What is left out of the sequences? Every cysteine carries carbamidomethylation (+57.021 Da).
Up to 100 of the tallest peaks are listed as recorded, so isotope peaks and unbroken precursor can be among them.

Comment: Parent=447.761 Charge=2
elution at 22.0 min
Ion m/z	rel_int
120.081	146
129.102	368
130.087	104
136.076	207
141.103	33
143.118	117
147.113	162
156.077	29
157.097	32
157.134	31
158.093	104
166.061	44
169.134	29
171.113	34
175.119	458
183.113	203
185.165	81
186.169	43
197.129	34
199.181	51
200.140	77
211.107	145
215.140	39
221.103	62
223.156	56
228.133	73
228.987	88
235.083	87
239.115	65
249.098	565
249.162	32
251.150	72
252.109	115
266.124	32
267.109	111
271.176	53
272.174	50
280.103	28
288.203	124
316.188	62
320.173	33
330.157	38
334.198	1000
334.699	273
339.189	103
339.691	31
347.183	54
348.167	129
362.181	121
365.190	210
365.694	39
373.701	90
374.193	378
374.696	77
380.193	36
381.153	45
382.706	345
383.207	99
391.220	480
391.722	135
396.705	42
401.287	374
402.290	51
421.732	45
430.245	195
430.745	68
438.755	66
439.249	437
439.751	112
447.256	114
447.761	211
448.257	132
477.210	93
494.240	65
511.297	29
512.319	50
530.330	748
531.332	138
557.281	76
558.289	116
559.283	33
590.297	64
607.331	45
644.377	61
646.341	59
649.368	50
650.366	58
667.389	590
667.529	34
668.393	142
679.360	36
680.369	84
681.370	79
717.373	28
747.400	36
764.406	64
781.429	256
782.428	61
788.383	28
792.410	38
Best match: IHEINLR
Assignment confidence: 75%
Fragment assignments:
158.093,y1-17
175.119,y1
223.156,a2
251.150,b2
271.176,y2-17
288.203,y2
362.181,b3-18
380.193,b3
382.706,y6-17^2+
383.207,y6-17^2+ isotope
391.220,y6^2+
391.722,y6^2+ isotope
438.755,parent-18^2+
439.249,parent-17^2+
439.751,parent-17^2+ isotope
447.761,parent^2+
494.240,internal HEIN
590.297,b5-17
644.377,y5
764.406,y6-17
781.429,y6
782.428,y6 isotope

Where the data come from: The sample: organism: Metallosphaera javensis; material: whole cells; treatment: none (host monoculture). Enzyme: trypsin. The instrument in this experiment was Orbitrap Exploris 480; ions were fragmented by HCD.